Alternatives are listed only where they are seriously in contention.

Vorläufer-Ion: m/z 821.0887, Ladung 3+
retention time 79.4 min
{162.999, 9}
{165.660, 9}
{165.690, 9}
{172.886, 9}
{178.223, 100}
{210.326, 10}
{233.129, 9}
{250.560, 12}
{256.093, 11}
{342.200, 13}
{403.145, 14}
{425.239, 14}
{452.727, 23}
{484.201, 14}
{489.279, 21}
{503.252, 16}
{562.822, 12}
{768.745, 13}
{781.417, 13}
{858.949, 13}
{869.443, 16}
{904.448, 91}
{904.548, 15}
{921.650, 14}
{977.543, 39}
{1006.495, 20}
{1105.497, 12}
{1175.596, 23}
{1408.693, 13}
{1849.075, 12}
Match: ILDAWQAAAAQFGITPIEEFNR (60%)
Precursor neutral mass: 2460.244 Da
Peak labels: 342.200 b3 | 452.727 y7^2 | 503.252 y8^2 | 869.443 b8 | 904.448 y7 | 1175.596 y10

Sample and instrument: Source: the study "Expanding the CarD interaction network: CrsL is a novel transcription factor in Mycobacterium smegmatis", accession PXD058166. Sample species: Mycolicibacterium smegmatis. Recorded for this sample: material: cells; genotype: CarD-FLAG; treatment: anhydrotetracycline induction; dose: 1 ng/mL anhydrotetracycline; time: stationary phase (24 h); medium: Middlebrook 7H9 with 0.2% glycerol and 0.05% Tween 80; extract: anti-FLAG immunoprecipitation eluate. The enzyme used for digestion was trypsin. Fragmentation by HCD; spectra measured on Orbitrap Fusion Lumos.